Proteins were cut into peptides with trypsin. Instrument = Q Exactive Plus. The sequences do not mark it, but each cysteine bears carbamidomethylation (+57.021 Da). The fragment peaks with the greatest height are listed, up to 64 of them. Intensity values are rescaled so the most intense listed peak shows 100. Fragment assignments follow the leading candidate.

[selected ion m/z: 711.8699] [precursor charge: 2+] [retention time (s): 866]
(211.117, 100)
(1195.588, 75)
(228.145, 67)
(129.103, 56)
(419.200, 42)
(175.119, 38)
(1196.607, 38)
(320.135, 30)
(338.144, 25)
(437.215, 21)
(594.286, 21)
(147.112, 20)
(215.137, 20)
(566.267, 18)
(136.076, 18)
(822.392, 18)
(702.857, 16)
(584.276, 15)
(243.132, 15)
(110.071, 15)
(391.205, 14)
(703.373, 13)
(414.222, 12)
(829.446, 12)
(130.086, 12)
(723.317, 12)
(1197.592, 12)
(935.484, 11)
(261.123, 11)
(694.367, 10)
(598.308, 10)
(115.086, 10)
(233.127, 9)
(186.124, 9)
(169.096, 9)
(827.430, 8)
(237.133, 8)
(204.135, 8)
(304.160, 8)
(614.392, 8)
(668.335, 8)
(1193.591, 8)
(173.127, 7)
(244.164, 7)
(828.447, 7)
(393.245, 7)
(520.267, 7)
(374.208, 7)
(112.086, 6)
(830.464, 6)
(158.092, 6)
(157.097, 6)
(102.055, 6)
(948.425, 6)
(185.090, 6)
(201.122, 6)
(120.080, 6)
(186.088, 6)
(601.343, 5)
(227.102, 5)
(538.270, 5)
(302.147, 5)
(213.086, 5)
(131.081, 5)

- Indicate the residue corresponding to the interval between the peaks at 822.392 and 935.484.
  That is a gap of 113.092, so it matches leucine or isoleucine (L/I) (residue mass 113.084).

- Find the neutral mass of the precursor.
  By the relation M = (m/z − 1.00728) × 2, M is 1421.725 Da.

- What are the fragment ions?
  imm. E at 102.06, imm. R-NH3 at 112.09, imm. Y at 136.08, y1-NH3+ at 158.09, y1+ at 175.12, b2-NH3+ at 211.12, b2+ at 228.15, PY-CO internal at 233.13, PY internal at 261.12, y3-NH3+ at 302.15, PYL internal at 374.21, y6+ at 594.29, y11++ at 598.31, b5+ at 601.34, prec-H2O++ at 702.86, y7+ at 723.32, y8+ at 822.39, b7+ at 829.45, y9+ at 935.48, y11+ at 1195.59

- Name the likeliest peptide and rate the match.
  - ARPYLVESTSGSR (prob. 0.99)

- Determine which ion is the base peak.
  Identity of m/z 211.117: b2-NH3+ - the first 2 residues (AR), charge 1+ after loss of ammonia.